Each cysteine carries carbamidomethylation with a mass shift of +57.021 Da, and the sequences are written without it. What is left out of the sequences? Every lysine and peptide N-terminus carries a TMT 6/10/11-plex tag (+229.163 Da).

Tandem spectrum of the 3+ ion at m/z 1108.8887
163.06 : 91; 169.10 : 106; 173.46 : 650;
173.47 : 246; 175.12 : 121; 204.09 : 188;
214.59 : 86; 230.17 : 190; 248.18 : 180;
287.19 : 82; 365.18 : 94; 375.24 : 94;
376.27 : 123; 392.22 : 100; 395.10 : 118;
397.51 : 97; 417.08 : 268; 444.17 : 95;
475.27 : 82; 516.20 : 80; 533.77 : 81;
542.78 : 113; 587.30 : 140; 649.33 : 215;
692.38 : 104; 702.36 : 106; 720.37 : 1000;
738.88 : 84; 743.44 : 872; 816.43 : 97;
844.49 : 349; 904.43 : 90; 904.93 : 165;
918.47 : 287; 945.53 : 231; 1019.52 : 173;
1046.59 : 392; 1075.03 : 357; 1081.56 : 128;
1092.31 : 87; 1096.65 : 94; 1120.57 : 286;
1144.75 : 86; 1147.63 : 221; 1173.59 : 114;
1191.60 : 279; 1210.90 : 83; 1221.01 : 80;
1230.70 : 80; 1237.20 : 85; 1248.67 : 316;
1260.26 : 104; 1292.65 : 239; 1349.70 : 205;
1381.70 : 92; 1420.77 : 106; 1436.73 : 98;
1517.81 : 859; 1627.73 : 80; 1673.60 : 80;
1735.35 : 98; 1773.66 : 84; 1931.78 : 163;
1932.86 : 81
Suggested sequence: GSTSSAPTTTATGSENQPATTTTTTPSLASLR (almost certain)
Modifications: only the fixed ones; Elemental formula: C133[13C]4H231N38[15N]O56; Explained intensity: 55%; Backbone bonds with an ion: 19 of 31; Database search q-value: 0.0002; Species: Chaetomium thermophilum; Order taken from the database: S2-T3, P7-T8, G13-Q17, A19-T20, P26-A29, S30-L31
Explained peaks: b6 at 720.37 | y7 at 743.44 | y15 at 1517.81 | y10 at 1046.59 | y8 at 844.49 | y12 at 1248.67 | b8 at 918.47 | b10 at 1120.57 | b11 at 1191.60 | b12 at 1292.65 | y9 at 945.53 | y11 at 1147.63 | b5 at 649.33 | intact tag at 230.17 | b9 at 1019.52 | y1 at 175.12 | b11-H2O at 1173.59 | internal AP at 169.10 | y14 at 1420.77 | b6-H2O at 702.36 | y3 at 375.24 | b1 at 287.19 | b3 at 475.27

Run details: organism=Thermochaetoides thermophila. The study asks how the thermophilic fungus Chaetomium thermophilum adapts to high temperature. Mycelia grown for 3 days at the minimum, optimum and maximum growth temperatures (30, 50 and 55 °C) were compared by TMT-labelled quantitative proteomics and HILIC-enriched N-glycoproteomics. Recorded for this sample: strain: CGMCC 3.17990; material: mycelium; medium: CCM medium; time: 3 days growth; temperature: 30, 50 and 55 °C mixed in one TMT set; fraction: 3. Protease for the digest: trypsin. Spectra were recorded on Q Exactive Plus using HCD fragmentation.